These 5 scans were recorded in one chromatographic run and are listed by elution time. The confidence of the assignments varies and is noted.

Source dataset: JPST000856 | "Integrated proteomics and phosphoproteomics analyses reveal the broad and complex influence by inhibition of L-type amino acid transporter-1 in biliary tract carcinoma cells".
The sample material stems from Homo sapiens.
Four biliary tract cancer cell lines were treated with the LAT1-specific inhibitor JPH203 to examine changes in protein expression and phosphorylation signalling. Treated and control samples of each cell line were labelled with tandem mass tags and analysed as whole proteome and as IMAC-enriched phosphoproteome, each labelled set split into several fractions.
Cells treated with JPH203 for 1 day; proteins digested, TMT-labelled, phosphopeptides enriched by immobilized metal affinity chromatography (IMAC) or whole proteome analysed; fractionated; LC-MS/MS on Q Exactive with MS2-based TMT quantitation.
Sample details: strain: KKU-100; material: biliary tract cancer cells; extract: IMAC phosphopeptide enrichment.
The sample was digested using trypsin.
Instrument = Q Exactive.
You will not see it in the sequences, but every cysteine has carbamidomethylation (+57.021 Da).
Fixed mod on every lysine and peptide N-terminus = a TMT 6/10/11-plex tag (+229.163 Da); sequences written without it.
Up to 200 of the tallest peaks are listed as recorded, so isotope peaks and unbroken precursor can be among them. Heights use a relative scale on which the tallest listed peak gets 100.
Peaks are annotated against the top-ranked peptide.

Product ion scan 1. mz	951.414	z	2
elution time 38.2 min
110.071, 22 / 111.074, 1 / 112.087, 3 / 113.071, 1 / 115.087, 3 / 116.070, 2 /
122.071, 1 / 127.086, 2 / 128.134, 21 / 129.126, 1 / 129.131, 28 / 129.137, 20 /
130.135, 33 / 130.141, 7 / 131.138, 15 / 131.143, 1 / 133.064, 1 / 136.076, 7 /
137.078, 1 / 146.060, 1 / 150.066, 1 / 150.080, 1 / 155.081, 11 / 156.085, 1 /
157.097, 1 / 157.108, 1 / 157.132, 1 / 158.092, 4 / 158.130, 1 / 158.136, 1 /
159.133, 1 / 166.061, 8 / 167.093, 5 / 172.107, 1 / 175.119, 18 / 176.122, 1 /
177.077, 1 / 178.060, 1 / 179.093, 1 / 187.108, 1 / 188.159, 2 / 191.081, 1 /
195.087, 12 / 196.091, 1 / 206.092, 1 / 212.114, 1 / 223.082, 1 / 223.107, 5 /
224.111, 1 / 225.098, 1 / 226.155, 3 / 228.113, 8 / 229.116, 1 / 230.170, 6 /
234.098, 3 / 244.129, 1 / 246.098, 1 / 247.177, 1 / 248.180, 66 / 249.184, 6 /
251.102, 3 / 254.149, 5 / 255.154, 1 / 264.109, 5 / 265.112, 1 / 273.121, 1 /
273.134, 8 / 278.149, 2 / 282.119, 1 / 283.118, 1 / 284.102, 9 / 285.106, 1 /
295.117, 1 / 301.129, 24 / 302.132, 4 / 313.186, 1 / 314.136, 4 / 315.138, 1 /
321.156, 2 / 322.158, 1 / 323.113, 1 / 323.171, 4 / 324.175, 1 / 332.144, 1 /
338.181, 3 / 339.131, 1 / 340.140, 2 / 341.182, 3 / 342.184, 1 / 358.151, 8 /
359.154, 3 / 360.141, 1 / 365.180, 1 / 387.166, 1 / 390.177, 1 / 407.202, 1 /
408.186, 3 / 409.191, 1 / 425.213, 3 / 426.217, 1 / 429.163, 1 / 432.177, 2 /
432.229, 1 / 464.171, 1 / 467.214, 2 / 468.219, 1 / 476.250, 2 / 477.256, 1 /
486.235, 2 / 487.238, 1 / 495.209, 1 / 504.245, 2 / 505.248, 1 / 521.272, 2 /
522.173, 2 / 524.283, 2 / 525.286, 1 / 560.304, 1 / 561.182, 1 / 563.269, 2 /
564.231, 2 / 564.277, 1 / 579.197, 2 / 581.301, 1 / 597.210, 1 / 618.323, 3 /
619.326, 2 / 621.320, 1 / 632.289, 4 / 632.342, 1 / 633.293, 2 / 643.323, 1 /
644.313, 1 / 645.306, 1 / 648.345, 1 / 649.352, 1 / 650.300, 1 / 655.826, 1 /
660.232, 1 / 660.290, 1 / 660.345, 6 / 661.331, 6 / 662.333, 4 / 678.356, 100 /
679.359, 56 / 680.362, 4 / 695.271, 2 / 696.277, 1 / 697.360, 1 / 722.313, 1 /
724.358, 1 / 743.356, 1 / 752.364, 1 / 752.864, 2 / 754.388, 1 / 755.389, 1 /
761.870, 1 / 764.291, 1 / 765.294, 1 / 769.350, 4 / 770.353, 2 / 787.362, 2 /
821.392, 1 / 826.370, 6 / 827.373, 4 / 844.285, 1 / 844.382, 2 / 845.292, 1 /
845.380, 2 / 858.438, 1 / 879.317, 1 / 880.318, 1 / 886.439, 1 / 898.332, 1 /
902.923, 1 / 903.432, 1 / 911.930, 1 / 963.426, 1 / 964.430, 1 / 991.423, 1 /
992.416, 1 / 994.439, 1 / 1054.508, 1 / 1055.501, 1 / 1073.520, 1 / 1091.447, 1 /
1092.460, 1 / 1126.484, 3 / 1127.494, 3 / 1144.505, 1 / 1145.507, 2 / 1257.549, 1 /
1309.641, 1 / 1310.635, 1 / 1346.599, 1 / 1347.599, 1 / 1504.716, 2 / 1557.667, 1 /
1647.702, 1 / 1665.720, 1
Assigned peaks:
678.356  y6
679.359  y6 M+1
130.135  reporter ion
129.131  reporter ion
110.071  immonium H
128.134  reporter ion
129.137  reporter ion
175.119  y1
131.138  reporter ion
130.141  reporter ion
136.076  immonium Y
230.170  intact tag
660.345  y6-H2O
661.331  y6-NH3
254.149  int PGV
158.092  y1-NH3
662.333  y6-NH3 M+1
680.362  y6 M+2
338.181  y2
341.182  int PGVS
425.213  y3
1127.494  b8-H3PO4 M+1
1126.484  b8-H3PO4
112.087  immonium R-NH3
408.186  y3-NH3
321.156  y2-NH3
504.245  int PGVSY
524.283  y4
244.129  int GVS
505.248  int PGVSY M+1
322.158  y2-NH3 M+1
129.126  reporter ion
157.108  y1-H2O
342.184  int PGVS M+1
176.122  y1 M+1
111.074  immonium H M+1
581.301  y5
409.191  y3-NH3 M+1
426.217  y3 M+1
255.154  int PGV M+1
407.202  y3-H2O
131.143  reporter ion
137.078  immonium Y M+1
332.144  int HGH
525.286  y4 M+1
Hits:
- YHGHS[Phospho]MSDPGVSYR [0.50]
- YHGHSMS[Phospho]DPGVSYR [0.40]

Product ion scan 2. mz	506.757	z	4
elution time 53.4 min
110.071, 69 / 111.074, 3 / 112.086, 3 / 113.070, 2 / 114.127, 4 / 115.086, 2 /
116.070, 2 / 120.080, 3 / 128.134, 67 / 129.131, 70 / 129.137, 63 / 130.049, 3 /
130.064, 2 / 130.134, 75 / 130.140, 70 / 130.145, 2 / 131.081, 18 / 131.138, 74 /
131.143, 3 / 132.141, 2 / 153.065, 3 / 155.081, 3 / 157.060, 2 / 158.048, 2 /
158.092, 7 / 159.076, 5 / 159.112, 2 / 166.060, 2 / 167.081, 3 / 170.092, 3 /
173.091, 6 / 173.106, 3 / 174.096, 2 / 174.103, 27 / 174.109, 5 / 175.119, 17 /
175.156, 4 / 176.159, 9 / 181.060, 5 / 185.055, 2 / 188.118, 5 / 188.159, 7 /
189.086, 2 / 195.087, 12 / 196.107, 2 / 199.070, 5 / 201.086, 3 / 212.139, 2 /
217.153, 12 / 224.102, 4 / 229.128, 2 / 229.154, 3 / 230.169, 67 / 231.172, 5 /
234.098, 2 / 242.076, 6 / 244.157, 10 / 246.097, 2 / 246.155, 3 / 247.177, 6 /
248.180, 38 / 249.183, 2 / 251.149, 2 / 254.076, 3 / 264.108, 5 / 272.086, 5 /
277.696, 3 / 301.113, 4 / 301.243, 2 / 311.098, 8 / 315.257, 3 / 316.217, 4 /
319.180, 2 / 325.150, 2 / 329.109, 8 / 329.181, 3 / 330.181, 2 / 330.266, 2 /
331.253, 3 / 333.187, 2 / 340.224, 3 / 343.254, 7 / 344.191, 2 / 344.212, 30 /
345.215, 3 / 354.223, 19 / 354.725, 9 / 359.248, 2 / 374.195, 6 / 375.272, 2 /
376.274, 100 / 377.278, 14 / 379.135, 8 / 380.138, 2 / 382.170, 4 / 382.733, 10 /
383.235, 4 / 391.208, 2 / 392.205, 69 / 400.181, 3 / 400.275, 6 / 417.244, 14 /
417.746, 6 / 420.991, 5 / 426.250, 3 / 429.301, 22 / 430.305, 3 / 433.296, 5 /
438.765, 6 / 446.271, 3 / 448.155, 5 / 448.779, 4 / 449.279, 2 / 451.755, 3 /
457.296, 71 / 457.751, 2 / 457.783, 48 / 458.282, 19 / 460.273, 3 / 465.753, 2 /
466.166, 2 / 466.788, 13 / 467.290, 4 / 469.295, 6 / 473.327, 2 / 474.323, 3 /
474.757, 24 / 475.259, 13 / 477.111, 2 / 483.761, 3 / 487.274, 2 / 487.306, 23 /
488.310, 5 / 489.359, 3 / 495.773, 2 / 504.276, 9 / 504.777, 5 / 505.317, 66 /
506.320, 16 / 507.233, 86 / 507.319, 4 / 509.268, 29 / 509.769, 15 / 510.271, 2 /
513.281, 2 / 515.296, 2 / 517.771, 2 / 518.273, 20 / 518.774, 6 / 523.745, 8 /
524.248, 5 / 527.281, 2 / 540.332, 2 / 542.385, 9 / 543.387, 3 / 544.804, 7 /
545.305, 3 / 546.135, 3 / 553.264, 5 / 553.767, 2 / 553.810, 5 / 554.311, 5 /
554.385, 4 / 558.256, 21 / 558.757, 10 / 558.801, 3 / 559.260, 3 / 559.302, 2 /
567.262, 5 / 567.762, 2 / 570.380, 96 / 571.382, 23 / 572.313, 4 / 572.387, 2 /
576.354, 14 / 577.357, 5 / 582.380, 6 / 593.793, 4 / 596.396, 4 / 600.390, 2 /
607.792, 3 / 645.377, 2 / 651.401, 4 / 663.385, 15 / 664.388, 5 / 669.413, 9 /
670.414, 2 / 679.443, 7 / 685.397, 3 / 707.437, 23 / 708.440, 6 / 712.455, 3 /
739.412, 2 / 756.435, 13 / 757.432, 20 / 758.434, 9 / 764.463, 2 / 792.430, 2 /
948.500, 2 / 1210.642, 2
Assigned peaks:
376.274  y1
570.380  b3
130.134  reporter ion
131.138  reporter ion
457.296  b2
130.140  reporter ion
129.131  reporter ion
110.071  immonium H
128.134  reporter ion
230.169  intact tag
129.137  reporter ion
344.212  b1
474.757  b7-H3PO4^2
707.437  b4
571.382  b3 M+1
487.306  y2-H2O
429.301  a2
558.256  b8-H2O^2
518.273  b8-H3PO4^2
354.223  b4^2
131.081  int SA-CO
663.385  y4
576.354  y3
377.278  y1 M+1
417.244  b6-H3PO4^2
475.259  b7-H3PO4^2 M+1
195.087  int HG
244.157  y2-H2O^2
382.733  b5^2
558.757  b8-H2O^2 M+1
542.385  a3
354.725  b4^2 M+1
523.745  b7^2
679.443  a4
518.774  b8-H3PO4^2 M+1
708.440  b4 M+1
417.746  b6-H3PO4^2 M+1
173.091  int AE-CO
231.172  intact tag M+1
664.388  y4 M+1
567.262  b8^2
159.076  int SA
577.357  y3 M+1
488.310  y2-H2O M+1
524.248  b7^2 M+1
383.235  b5^2 M+1
316.217  a1
201.086  int AE
607.792  b9-H2O^2
131.143  reporter ion
543.387  a3 M+1
430.305  a2 M+1
111.074  immonium H M+1
559.260  b8-H2O^2 M+2
345.215  b1 M+1
567.762  b8^2 M+1
477.111  int HGS[Phospho]D
251.149  int IH
132.141  reporter ion M+1
359.248  y1-NH3
948.500  b7-H3PO4
130.145  reporter ion
764.463  b5
645.377  y4-H2O
792.430  y5
572.387  b3 M+2
Hits:
- NIIHGS[Phospho]DSVESAEK [0.98]
Protein: Nucleoside diphosphate kinase A (NME1, P15531)
Protein positions: 115-128
Order not fixed by the main ion series: S6-D7, A12-E13

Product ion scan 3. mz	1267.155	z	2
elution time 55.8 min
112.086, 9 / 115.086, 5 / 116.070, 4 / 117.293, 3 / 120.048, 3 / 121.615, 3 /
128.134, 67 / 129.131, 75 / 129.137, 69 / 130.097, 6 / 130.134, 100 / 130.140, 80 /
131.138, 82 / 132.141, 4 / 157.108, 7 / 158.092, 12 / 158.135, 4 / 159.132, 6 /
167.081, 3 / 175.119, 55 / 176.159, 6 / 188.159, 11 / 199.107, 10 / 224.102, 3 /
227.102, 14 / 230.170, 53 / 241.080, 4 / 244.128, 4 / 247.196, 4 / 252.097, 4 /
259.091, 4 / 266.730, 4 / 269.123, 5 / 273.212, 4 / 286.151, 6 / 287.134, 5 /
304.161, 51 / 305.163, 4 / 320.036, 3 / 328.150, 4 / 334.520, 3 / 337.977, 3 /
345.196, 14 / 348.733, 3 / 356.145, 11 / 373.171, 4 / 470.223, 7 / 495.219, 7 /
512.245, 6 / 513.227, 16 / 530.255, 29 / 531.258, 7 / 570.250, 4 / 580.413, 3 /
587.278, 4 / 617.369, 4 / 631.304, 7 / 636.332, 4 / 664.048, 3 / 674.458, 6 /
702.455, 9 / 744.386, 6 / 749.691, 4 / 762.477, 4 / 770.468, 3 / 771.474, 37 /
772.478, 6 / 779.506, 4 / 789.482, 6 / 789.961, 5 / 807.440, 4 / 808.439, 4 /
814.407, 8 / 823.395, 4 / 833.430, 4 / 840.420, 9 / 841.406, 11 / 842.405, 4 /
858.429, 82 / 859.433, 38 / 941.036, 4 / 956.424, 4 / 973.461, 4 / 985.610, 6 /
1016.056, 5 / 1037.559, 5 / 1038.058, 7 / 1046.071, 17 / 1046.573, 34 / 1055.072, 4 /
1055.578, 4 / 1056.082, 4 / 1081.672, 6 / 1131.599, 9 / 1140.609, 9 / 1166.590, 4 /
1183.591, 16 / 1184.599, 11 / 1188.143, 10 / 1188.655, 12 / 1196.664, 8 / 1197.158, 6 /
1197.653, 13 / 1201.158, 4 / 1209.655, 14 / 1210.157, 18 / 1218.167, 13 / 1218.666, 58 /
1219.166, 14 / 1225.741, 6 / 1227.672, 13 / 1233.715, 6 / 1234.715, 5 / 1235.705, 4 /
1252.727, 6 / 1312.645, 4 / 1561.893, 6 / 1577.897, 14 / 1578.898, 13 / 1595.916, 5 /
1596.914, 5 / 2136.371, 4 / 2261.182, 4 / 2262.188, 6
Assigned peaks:
130.134  reporter ion
858.429  y7
131.138  reporter ion
130.140  reporter ion
129.131  reporter ion
129.137  reporter ion
128.134  reporter ion
175.119  y1
230.170  intact tag
304.161  y2
859.433  y7 M+1
771.474  b3-H3PO4
1046.573  y16-H3PO4^2 M+1
530.255  y4
1046.071  y16-H3PO4^2
1183.591  y10
513.227  y4-NH3
227.102  int EP
1577.897  b10-H3PO4
345.196  b1
1218.167  prec-H3PO4^2
1578.898  b10-H3PO4 M+1
158.092  y1-NH3
841.406  y7-NH3
356.145  int PEE
1184.599  y10 M+1
199.107  int TP
702.455  b2
112.086  immonium R-NH3
840.420  y7-H2O
631.304  y5
157.108  y1-H2O
531.258  y4 M+1
744.386  y6
286.151  y2-H2O
1252.727  b7-H3PO4
674.458  a2
512.245  y4-H2O
772.478  b3-H3PO4 M+1
287.134  y2-NH3
1312.645  y11
842.405  y7-NH3 M+1
973.461  y8
956.424  y8-NH3
132.141  reporter ion M+1
305.163  y2 M+1
259.091  int EE
328.150  int TPE
241.080  int EE-H2O
Hits:
- DKS[Phospho]PVREPIDNLTPEER [0.99]
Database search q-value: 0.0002
Protein: RNA-binding protein 39 (RBM39, Q14498)
Protein positions: 134-150
Order not fixed by the main ion series: S3-R6, P8-I9, P14-E15

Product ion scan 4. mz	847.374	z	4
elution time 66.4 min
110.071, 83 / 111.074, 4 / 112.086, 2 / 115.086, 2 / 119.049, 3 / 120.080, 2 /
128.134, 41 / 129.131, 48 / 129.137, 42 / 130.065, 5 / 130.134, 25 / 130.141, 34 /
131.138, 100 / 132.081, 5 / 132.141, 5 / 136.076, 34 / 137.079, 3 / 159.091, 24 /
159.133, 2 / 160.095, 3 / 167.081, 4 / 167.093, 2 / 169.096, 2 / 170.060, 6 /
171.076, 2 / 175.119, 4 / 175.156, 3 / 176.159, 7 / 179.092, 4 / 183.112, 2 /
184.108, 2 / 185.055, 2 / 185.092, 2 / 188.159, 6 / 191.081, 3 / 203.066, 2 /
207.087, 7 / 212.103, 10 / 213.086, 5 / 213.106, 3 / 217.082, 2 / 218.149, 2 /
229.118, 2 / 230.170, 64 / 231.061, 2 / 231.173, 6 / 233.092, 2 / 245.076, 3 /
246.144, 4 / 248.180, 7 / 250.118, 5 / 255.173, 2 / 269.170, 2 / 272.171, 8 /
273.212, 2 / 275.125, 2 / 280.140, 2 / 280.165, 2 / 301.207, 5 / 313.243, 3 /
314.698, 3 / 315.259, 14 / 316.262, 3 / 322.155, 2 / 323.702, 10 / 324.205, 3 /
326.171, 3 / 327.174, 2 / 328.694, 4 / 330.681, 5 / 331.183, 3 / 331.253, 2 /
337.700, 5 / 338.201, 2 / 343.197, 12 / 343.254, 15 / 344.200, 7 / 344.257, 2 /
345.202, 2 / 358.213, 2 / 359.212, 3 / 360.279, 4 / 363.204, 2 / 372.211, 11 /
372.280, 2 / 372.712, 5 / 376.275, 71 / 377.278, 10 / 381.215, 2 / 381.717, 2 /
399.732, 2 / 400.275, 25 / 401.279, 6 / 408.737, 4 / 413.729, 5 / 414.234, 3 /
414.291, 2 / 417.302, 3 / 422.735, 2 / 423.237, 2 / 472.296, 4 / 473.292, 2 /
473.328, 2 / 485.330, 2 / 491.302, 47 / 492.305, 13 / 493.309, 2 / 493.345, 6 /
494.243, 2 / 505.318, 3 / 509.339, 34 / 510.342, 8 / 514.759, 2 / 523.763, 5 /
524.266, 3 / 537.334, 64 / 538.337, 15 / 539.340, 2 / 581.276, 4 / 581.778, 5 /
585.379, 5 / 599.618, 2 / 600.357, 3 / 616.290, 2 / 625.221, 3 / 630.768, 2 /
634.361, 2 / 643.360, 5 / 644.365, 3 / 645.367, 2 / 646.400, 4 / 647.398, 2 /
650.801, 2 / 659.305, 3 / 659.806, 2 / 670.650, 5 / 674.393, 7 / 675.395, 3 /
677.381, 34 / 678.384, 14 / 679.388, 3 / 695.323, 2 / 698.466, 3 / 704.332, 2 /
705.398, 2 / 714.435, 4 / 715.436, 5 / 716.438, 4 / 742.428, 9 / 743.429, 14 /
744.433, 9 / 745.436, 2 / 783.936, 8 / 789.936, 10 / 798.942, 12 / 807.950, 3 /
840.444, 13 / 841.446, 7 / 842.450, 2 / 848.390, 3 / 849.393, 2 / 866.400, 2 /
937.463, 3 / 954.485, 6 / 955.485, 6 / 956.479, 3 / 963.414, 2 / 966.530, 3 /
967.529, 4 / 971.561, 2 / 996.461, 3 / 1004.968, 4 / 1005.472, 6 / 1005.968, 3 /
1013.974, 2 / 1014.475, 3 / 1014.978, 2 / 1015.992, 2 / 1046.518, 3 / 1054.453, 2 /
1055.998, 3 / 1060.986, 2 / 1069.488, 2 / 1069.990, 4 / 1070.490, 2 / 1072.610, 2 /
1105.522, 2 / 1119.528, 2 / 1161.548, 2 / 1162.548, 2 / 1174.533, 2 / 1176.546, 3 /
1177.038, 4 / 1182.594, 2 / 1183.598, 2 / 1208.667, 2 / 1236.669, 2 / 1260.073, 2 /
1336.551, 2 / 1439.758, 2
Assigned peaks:
131.138  reporter ion
110.071  immonium H
376.275  y1
230.170  intact tag
537.334  b3
129.131  reporter ion
491.302  y2
129.137  reporter ion
128.134  reporter ion
677.381  y3
509.339  a3
130.141  reporter ion
136.076  immonium Y
130.134  reporter ion
400.275  b2
159.091  immonium W
538.337  b3 M+1
343.254  b1
678.384  y3 M+1
315.259  a1
492.305  y2 M+1
840.444  y4
372.211  b5-H3PO4^2
377.278  y1 M+1
510.342  a3 M+1
674.393  b4
841.446  y4 M+1
954.485  y5
231.173  intact tag M+1
401.279  b2 M+1
955.485  y5 M+1
372.712  b5-H3PO4^2 M+1
330.681  y3-NH3^2
337.700  b4^2
523.763  b8-H3PO4^2
581.778  b9-H3PO4^2 M+1
132.141  reporter ion M+1
581.276  b9-H3PO4^2
111.074  immonium H M+1
646.400  a4
328.694  b4-H2O^2
245.076  int DE
137.079  immonium Y M+1
937.463  y5-NH3
160.095  immonium W M+1
675.395  b4 M+1
331.183  y3-NH3^2 M+1
1046.518  b8-H3PO4
316.262  a1 M+1
679.388  y3 M+2
524.266  b8-H3PO4^2 M+1
1161.548  b9-H3PO4
231.061  int DD
422.735  b6-H3PO4^2
1162.548  b9-H3PO4 M+1
423.237  b6-H3PO4^2 M+1
185.055  int SD-H2O
203.066  int SD
1183.598  y7 M+1
539.340  b3 M+2
372.280  a2
112.086  immonium R-NH3
647.398  a4 M+1
338.201  b4^2 M+1
217.082  int DE-CO
1182.594  y7
275.125  int HH
473.292  y2-H2O
269.170  b3^2
229.118  int EV
344.257  b1 M+1
493.309  y2 M+2
842.450  y4 M+2
Hits:
- IGHHS[Phospho]TSDDSSAY[Phospho]RSVDEVNYWDK [0.25]
- IGHHS[Phospho]TSDDSSAYRS[Phospho]VDEVNYWDK [0.25]
- IGHHS[Phospho]TSDDSS[Phospho]AYRSVDEVNYWDK [0.10]
- IGHHS[Phospho]TSDDS[Phospho]SAYRSVDEVNYWDK [0.10]

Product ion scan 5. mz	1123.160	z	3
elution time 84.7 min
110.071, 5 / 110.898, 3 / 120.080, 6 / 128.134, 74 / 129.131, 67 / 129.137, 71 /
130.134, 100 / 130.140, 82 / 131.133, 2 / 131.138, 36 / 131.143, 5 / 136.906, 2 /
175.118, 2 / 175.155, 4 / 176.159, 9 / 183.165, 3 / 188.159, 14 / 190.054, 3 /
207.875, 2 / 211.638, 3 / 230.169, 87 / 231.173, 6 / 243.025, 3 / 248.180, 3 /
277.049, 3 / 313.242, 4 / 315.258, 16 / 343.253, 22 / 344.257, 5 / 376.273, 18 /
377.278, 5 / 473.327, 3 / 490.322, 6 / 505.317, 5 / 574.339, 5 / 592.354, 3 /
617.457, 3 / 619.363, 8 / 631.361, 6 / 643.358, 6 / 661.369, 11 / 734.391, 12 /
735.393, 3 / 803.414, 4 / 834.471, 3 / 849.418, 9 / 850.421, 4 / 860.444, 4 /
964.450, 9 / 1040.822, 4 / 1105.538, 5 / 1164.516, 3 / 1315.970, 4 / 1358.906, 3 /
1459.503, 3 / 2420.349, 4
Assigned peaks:
130.134  reporter ion
230.169  intact tag
130.140  reporter ion
128.134  reporter ion
129.137  reporter ion
129.131  reporter ion
131.138  reporter ion
343.253  b1
376.273  y1
315.258  a1
734.391  b4
661.369  y4-H3PO4
849.418  b5
964.450  b6
619.363  b3
490.322  b2
231.173  intact tag M+1
120.080  immonium F
131.143  reporter ion
377.278  y1 M+1
574.339  y3-H2O
505.317  y2
344.257  b1 M+1
850.421  b5 M+1
592.354  y3
735.393  b4 M+1
131.133  reporter ion
Hits:
- LFEDDDS[Phospho]NEKLFDEEEDS[Phospho]SEK [0.60]
- LFEDDDS[Phospho]NEKLFDEEEDSS[Phospho]EK [0.35]
Protein: 17S U2 SnRNP complex component HTATSF1 (HTATSF1, O43719)
Protein positions: 696-716